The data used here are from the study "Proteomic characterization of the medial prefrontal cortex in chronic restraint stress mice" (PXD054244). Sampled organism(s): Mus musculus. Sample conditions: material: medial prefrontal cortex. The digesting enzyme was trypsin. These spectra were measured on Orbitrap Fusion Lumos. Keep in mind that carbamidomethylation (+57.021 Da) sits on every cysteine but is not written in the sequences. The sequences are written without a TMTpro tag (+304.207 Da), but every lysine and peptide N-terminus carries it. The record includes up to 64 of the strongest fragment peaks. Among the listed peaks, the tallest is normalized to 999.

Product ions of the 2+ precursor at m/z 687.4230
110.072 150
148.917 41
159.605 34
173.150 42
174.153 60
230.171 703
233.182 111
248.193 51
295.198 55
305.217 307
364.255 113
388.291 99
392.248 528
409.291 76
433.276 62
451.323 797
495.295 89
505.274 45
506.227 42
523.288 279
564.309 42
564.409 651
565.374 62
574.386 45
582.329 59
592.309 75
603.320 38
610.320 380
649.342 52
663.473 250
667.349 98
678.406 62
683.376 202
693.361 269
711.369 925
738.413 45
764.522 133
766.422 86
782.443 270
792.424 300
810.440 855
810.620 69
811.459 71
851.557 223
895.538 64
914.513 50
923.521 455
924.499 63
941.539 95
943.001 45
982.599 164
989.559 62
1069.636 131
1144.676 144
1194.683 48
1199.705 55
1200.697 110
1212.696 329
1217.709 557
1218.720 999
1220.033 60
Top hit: SMSTVIK (weak, 50%); SMSTVLK (weak, 50%)
These differ only by I and L, which have the same mass.
Precursor neutral mass: 1372.831 Da
Labelled peaks, taking the likeliest candidate:
110.072 150 ?
148.917 41 ?
159.605 34 ?
173.150 42 ?
174.153 60 ?
230.171 703 ?
233.182 111 ?
248.193 51 ?
295.198 55 ?
305.217 307 tag ion
364.255 113 a1
388.291 99 ?
392.248 528 b1
409.291 76 ?
433.276 62 ?
451.323 797 y1
495.295 89 a2
505.274 45 b2-H2O
506.227 42 ?
523.288 279 b2
564.309 42 ?
564.409 651 y2
565.374 62 ?
574.386 45 ?
582.329 59 a3
592.309 75 b3-H2O
603.320 38 ?
610.320 380 b3
649.342 52 ?
663.473 250 y3
667.349 98 ?
678.406 62 ?
683.376 202 a4
693.361 269 b4-H2O
711.369 925 b4
738.413 45 ?
764.522 133 y4
766.422 86 ?
782.443 270 a5
792.424 300 b5-H2O
810.440 855 b5
810.620 69 ?
811.459 71 ?
851.557 223 y5
895.538 64 ?
914.513 50 ?
923.521 455 b6
924.499 63 ?
941.539 95 ?
943.001 45 ?
982.599 164 y6
989.559 62 ?
1069.636 131 ?
1144.676 144 ?
1194.683 48 ?
1199.705 55 ?
1200.697 110 ?
1212.696 329 ?
1217.709 557 ?
1218.720 999 ?
1220.033 60 ?